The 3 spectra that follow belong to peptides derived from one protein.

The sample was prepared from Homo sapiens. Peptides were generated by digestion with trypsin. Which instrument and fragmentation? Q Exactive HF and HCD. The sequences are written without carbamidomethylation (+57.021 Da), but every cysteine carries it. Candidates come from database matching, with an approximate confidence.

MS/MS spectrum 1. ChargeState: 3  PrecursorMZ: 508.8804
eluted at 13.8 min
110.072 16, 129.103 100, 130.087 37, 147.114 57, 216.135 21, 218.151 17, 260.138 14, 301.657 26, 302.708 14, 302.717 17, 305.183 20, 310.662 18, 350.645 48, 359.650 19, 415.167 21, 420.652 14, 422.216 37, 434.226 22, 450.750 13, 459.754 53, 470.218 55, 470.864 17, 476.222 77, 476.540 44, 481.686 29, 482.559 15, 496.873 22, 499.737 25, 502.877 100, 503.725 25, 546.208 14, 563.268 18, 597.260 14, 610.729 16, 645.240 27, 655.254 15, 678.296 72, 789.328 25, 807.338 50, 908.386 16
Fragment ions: y1 +K at 147.114 | y2 +A at 218.151 | y3 +S at 305.183 | y4 +E at 434.226 | y5 +E at 563.268 | y6 +D at 678.296 | y7 +E at 807.338 | y8 +T at 908.386 | y11++ +HS(+79.97)P at 655.254 | b2 +SK at 216.135 | b6++ at 359.650 | b8++ +ED at 481.686 | b9++ +E at 546.208 | b10++ +E at 610.729 | y1-H2O at 129.103 | y1-NH3 at 130.087 | y7-H2O at 789.328 | b4-H3PO4 at 422.216 | b5-H3PO4++ at 260.138 | b6-H3PO4++ at 310.662 | b6-H2O++ at 350.645 | b7-H2O++ at 415.167 | b11-H2O++ at 645.240 | parent-H3PO4+++ at 476.222 | parent-H2O+++ at 502.877 | Imm-H at 110.072
Leading candidate: SKHS(+79.97)PTEDEESAK
Match confidence: 95%
Could also be: none

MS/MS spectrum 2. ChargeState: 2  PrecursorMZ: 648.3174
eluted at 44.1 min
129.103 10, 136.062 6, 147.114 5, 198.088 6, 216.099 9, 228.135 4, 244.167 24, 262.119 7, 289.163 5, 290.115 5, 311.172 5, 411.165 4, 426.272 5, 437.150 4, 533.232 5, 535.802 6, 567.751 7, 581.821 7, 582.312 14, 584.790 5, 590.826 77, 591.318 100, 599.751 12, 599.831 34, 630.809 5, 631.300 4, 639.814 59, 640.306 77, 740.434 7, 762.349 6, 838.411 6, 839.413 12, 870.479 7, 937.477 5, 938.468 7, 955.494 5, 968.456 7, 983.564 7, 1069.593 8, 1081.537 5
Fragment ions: y1 +K at 147.114 | y2 +P at 244.167 | y3 +S(+79.97) at 411.165 | y7 at 838.411 | b2 +QS at 216.099 | y1-H2O at 129.103 | y4-H3PO4 at 426.272 | y7-H3PO4 at 740.434 | y10-H3PO4 at 1069.593 | b2-H2O at 198.088 | b3-H2O at 311.172
Leading candidate: QSLEGEKLS(+79.97)PK
Match confidence: 99%
Could also be: none

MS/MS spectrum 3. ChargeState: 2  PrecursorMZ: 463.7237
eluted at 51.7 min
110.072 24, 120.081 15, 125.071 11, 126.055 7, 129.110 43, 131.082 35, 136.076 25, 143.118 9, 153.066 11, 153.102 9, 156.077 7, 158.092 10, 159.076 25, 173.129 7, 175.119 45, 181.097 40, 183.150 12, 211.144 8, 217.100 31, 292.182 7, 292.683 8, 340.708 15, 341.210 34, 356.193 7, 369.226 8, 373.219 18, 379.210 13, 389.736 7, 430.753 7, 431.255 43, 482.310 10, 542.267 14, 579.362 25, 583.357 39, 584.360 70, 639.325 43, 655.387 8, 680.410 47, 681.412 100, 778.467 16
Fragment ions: y1 +R at 175.119 | y3 +GF at 379.210 | y4 +Y at 542.267 | y5 +P at 639.325 | b2 +SA at 159.076 | y1-NH3 at 158.092 | a2 at 131.082 | Imm-F at 120.081 | Imm-Y at 136.076
Leading candidate: SAEPYGFR
Match confidence: 99%
Could also be: none

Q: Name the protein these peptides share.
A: Microtubule-associated protein 1B (MAP1B, P46821).